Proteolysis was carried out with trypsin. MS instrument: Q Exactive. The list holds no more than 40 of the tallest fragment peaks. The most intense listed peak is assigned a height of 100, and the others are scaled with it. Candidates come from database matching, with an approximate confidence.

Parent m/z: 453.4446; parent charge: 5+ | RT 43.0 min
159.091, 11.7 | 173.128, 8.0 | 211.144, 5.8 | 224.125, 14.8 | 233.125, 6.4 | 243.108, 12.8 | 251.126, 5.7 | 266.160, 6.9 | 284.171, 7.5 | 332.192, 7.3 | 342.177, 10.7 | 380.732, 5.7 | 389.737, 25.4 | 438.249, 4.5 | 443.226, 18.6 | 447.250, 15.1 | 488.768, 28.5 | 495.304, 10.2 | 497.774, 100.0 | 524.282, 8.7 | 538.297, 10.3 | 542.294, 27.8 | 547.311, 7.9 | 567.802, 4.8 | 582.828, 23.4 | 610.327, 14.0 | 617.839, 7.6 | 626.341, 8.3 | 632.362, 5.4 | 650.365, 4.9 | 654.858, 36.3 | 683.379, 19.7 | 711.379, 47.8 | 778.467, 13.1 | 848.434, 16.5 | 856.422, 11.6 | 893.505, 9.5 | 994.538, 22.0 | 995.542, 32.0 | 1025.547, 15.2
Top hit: TVNQVWQVGSAVTDGRPAIHK (99%)
Modified residues: none; Formula: C99H159N31O30; Theoretical neutral mass: 2262.1869 Da; Mass error: -0.1 ppm; Matched intensity: 68%; Cleavages seen: 11 of 20; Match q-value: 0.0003
Assignments: 159.091 -> imm. W, 173.128 -> a2+, 243.108 -> int NQ, 266.160 -> y2-H2O+, 284.171 -> y2+, 332.192 -> y9+++, 342.177 -> int VNQ, 389.737 -> y7++, 438.249 -> y8-H2O++, 443.226 -> b4+, 447.250 -> y8++, 488.768 -> y9-H2O++, 497.774 -> y9++, 524.282 -> b5-H2O+, 538.297 -> y10-H2O++, 542.294 -> b5+, 547.311 -> y10++, 582.828 -> y11++, 617.839 -> y12-NH3++, 626.341 -> y12++, 654.858 -> y13++, 778.467 -> y7+, 856.422 -> b7+, 893.505 -> y8+, 994.538 -> y9+